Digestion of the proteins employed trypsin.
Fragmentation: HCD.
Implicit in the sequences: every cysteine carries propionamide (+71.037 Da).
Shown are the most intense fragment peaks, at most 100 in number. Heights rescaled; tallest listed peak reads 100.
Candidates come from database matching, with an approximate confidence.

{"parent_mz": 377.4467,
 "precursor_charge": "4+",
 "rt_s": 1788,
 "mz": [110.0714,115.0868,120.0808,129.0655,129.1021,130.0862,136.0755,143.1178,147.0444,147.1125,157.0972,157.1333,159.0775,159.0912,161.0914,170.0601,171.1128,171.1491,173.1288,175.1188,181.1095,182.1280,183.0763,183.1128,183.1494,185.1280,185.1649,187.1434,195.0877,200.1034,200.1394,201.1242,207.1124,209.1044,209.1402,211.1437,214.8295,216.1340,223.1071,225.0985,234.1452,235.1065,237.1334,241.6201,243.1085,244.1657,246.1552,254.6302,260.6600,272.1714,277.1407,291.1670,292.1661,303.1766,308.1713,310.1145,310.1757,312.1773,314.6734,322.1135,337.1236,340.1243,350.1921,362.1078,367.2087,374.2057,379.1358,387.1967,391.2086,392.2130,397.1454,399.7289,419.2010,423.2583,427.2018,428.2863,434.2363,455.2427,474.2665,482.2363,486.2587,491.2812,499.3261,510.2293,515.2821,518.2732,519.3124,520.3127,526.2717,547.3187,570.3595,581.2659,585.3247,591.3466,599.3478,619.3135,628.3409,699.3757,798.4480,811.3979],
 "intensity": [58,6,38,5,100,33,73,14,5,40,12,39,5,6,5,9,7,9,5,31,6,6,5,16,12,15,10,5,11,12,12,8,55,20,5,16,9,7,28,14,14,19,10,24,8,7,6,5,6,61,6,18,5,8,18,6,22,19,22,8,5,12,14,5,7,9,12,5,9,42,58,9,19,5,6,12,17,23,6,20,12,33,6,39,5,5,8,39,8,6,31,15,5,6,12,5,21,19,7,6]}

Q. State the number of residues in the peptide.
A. It contains 15 residues.

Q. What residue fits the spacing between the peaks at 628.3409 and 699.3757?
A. The difference is 71.0348, which corresponds to alanine (A), residue mass 71.0371.

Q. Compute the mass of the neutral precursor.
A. That works out to 1505.758 Da: (m/z − 1.00728) × 4.

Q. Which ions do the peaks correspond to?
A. 129.1021 = y(1)-H2O, 397.1454 = b(4), 110.0714 = imm. H, 392.2130 = y(4), 147.1125 = y(1), 510.2293 = b(5), 491.2812 = y(5), 130.0862 = y(1)-NH3, 455.2427 = y(9)-NH3(2+), 314.6734 = y(6)(2+), 628.3409 = y(6), 482.2363 = a(5), 699.3757 = y(7), 291.1670 = y(3), 308.1713 = int(HGI), 581.2659 = b(6), 350.1921 = y(7)(2+), 234.1452 = y(2), 340.1243 = b(3), 379.1358 = b(4)-H2O, 374.2057 = y(4)-H2O, 391.2086 = y(8)-NH3(2+), 399.7289 = y(8)(2+), 322.1135 = b(3)-H2O, 216.1340 = y(2)-H2O, 798.4480 = y(8)

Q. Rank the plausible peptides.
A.
1) DSHGIAQVAHVTGSK, 99%

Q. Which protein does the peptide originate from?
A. Small ribosomal subunit protein uS15 N-terminal domain-containing protein (PANT1444_LOCUS15265, A0A7S0HSF7, Phaeocystis antarctica), residues 56 to 70.

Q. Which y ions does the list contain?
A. y1, y2, y3, y4, y5, y6, y7 and y8.

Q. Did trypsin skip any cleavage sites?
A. None present.